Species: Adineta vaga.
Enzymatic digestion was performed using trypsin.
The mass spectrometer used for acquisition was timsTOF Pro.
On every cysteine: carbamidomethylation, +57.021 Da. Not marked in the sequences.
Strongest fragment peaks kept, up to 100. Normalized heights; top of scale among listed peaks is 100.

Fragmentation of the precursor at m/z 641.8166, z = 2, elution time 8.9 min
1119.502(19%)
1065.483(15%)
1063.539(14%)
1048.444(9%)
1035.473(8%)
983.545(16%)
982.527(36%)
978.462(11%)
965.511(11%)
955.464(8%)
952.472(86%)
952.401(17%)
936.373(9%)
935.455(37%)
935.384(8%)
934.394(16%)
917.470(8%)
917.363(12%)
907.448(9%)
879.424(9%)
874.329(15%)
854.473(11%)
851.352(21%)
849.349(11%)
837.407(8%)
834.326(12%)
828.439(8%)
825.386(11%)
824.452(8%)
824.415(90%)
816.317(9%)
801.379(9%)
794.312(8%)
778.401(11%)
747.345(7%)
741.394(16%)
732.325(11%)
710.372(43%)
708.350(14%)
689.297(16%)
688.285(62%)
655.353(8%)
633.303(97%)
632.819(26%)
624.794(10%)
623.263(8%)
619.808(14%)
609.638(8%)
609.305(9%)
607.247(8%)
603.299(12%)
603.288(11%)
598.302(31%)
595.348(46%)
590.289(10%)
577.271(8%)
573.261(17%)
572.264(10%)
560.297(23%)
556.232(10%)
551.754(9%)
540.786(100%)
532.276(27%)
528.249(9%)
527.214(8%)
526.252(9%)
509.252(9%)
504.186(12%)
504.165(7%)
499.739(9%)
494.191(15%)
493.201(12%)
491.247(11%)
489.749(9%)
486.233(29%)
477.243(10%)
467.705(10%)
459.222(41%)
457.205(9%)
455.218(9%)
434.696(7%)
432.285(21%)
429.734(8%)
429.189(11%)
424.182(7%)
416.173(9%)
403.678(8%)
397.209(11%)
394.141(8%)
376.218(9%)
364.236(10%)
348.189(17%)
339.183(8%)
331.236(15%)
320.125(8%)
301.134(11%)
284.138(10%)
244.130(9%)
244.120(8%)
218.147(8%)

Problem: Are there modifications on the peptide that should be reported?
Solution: No reportable modification.

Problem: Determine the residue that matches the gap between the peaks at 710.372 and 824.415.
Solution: Between the peaks lies a gap of 114.043, matching asparagine (N), for which the residue mass is 114.043.

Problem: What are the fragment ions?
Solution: 218.147 is y2, 244.130 is int(DK), 331.236 is y3, 432.285 is y4, 459.222 is b4, 467.705 is b8-H2O++, 486.233 is int(DKQN), 494.191 is int(NDYT), 532.276 is y9-NH3++, 540.786 is y9++, 556.232 is b5-NH3, 573.261 is b5, 595.348 is y5, 598.302 is y10++, 632.819 is prec-H2O++, 633.303 is prec-NH3++, 688.285 is b6, 710.372 is y6, 824.415 is y7, 834.326 is b7-NH3, 851.352 is b7, 934.394 is b8-H2O, 935.384 is b8-NH3, 935.455 is y8-NH3, 952.401 is b8, 952.472 is y8, 1048.444 is b9-NH3, 1063.539 is y9-NH3, 1065.483 is b9, 1119.502 is b10-NH3

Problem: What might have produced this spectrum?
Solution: SDKQNDYTLAK [99%]
Further peaks fit a co-eluting peptide: YHQLLHDAASK [z=2] - 376.218 is y4, 429.189 is b3, 491.247 is y5, 655.353 is b5, 741.394 is y7, 854.473 is y8, 907.448 is b7, 982.527 is y9